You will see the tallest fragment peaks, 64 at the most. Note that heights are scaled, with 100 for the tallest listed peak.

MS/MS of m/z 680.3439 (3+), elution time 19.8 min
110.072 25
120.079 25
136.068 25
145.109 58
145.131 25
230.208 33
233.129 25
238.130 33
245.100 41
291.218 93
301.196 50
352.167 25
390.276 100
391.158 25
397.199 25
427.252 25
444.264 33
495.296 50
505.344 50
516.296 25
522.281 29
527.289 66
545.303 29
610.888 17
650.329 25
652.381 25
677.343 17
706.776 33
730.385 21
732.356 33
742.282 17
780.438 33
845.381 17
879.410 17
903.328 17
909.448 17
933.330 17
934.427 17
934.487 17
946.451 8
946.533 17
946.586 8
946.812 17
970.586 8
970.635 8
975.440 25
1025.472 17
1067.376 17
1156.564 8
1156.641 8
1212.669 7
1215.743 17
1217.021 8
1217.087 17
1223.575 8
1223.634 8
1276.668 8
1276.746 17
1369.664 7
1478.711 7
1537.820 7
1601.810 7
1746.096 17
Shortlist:
  (+144.10)-LDATANDIGDEQFDVK(+144.10)	firm, 99%
Modified residues: an iTRAQ 4-plex tag on the N-terminus and an iTRAQ 4-plex tag on K16; Elemental formula: C82[13C]6H139N21[15N]2O32; Calculated monoisotopic mass: 2038.0098 Da; Cleavages seen: 9 of 15; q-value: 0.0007; Protein match: Protein disulfide-isomerase (COLO4_24706, A0A1R3I7N6); Location: 432-447; Taxon: Corchorus olitorius; Neutral mass: 2038.010 Da
Fragment ions:
* 291.218 = y1+
* 390.276 = y2+
* 652.381 = y4+
* 780.438 = y5+
* 909.448 = y6+
* 444.264 = b3+
* 545.303 = b4+
* 730.385 = b6+
* 845.381 = b7+
* 527.289 = b4-H2O+
* 1369.664 = b12-H2O+
* 391.158 = internal QFD
* 120.079 = imm(F)
* 145.109 = intact tag

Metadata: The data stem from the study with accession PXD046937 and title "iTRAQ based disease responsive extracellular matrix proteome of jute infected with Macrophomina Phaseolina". Source organism: Corchorus olitorius. Recorded for this sample: run type: fraction series; material: seedling extracellular matrix; extract: CaCl2-extracted cell wall proteins; itraq mix: uninfected control (114), Macrophomina phaseolina infected 24 h (115), 48 h (116), 96 h (117); fraction: SCX fraction 7. Peptides were generated by digestion with trypsin. Mass spectrometer: TripleTOF 6600.